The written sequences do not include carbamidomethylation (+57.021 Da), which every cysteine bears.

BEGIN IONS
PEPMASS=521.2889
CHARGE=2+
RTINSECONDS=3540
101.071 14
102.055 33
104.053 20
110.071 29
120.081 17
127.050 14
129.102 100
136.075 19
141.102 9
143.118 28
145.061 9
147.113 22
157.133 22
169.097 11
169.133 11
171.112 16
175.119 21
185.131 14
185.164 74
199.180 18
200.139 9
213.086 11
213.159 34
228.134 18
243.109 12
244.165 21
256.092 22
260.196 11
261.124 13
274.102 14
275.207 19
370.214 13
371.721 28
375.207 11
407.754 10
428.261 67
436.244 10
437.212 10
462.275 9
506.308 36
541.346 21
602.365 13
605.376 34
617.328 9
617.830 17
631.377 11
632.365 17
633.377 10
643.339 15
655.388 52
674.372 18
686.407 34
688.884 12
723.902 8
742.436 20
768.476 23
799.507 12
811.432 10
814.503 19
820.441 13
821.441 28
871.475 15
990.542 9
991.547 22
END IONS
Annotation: 175.12 y1+, 428.26 y4+, 541.35 y5+, 655.39 y6+, 768.48 y7+, 145.06 b2+, 274.10 b3+, 127.05 b2-H2O+, 256.09 b3-H2O+, 102.06 immonium E
Candidate: GSELNLPVGR
Probability correct: 0.99
Modified residues: none | Calculated mass: 1040.5615 Da | Share of listed intensity explained: 21% | Bond coverage: 6 of 9 | Protein's organism: Bacteroides intestinalis | Neutral mass: 1040.563 Da

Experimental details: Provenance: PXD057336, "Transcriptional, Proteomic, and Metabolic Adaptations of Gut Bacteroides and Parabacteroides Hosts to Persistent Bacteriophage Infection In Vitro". The proteins were cleaved with trypsin. Fragmentation: HCD; instrument: Orbitrap Exploris 480.